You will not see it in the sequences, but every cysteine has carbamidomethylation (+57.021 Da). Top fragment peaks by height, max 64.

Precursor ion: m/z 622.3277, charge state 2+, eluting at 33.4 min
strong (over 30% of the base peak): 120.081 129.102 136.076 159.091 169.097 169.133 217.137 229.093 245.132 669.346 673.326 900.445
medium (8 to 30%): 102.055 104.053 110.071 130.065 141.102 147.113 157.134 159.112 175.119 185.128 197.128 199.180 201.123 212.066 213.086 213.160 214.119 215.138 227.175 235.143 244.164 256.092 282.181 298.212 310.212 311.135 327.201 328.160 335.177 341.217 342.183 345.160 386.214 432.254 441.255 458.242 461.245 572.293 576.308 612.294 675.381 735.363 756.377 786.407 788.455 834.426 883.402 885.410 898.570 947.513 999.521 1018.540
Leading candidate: LMVNLPDATNR
Reliability: very strong, 99%
PTMs: none
Molecular formula: C52H90N16O17S
Calculated mass: 1242.6391 Da
Intensity explained: 30%
Ions assigned:
673.33 → y6
217.14 → a2
245.13 → b2
900.45 → y8
461.25 → y4
175.12 → y1
999.52 → y9
786.41 → y7
328.16 → y6-H2O^2+
104.05 → immonium M
345.16 → internal MVN
458.24 → b4
327.20 → internal VNL

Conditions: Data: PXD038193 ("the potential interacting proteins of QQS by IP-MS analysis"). The specimen is from Arabidopsis thaliana. Experimental condition: material: anthers; time: flower stage 12-15; genotype: QQS overexpression (35S:QQS-Flag); extract: anti-FLAG immunoprecipitation. The enzyme used for digestion was trypsin. Instrument: LTQ (fragmentation by HCD).